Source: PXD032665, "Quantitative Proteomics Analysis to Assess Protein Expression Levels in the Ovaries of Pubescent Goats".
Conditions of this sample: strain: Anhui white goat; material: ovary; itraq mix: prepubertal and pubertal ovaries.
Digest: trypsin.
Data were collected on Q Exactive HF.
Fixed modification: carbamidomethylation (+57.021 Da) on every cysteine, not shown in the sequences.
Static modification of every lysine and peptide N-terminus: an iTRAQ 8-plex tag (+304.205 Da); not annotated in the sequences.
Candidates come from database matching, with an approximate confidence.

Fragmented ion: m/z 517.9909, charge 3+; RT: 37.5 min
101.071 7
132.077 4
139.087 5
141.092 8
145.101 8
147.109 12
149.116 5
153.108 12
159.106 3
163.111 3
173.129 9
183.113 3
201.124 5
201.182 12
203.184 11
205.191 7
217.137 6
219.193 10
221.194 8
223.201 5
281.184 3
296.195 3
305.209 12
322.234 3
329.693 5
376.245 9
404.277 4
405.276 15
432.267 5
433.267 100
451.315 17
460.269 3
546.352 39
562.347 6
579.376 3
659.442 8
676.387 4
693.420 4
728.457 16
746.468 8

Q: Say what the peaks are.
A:
101.071 → immonium Q
173.129 → internal-LS-28
183.113 → internal-LS-18
201.124 → internal-LS
305.209 → cleaved tag
405.276 → a1
433.267 → b1
451.315 → y1
546.352 → b2
562.347 → y2-17
579.376 → y2
659.442 → b3
676.387 → y3-17
693.420 → y3
728.457 → b4-18
746.468 → b4

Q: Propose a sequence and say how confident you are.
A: QILSLNQK, probability 99%

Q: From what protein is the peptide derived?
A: Nesprin-2 (SYNE2, A0A452F2C5), residues 4044 to 4051; the same sequence is also encoded elsewhere (other genes: 1).

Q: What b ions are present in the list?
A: b1, b2, b3 and b4.